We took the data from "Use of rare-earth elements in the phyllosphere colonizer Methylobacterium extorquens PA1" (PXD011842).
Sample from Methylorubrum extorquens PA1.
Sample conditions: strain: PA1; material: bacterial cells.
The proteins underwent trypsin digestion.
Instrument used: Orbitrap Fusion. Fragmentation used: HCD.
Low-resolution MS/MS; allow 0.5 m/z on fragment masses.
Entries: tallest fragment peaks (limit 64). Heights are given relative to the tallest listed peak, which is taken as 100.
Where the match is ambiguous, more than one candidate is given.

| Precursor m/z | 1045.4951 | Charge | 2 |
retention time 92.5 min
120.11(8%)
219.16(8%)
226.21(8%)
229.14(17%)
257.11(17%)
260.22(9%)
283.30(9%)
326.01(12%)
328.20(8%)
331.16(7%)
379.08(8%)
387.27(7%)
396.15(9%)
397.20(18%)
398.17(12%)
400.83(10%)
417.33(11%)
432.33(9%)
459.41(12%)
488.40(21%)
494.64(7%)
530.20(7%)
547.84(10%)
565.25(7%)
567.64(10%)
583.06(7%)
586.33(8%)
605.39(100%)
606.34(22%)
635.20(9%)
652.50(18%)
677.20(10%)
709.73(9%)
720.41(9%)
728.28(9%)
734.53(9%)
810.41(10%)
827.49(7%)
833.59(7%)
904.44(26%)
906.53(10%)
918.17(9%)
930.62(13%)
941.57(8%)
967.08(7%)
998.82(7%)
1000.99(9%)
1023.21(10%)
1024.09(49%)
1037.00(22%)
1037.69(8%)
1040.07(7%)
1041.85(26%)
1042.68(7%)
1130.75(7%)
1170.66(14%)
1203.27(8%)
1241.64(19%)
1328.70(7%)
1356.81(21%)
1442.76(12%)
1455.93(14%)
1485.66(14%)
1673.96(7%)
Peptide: [+43.0058]-GGVC[+57.0215]AFVDAEHALDPVYAR, probability 85%
Mods: carbamylation on the N-terminus and carbamidomethylation on C4; Calculated mass: 2088.9687 Da; Precursor error: +3.3 ppm; Share of listed intensity explained: 46%; Backbone bonds with an ion: 13 of 18; From protein: Protein RecA (recA, A0A1S1P431); Position in protein: 103-121; Precursor neutral mass: 2088.976 Da
Matched peaks: y5 605.39; y6 720.41; y7 833.59; y8 904.44; y9 1041.85; y10 1170.66; y11 1241.64; y12 1356.81; y13 1455.93; y15 1673.96; y17²⁺ 967.08; b3 257.11; b4 417.33; b5 488.40; b6 635.20; b7 734.53; b14 1485.66; a3 or y2-NH3 229.14; immonium F 120.11; y5 iso1 606.34; y9 iso1 1042.68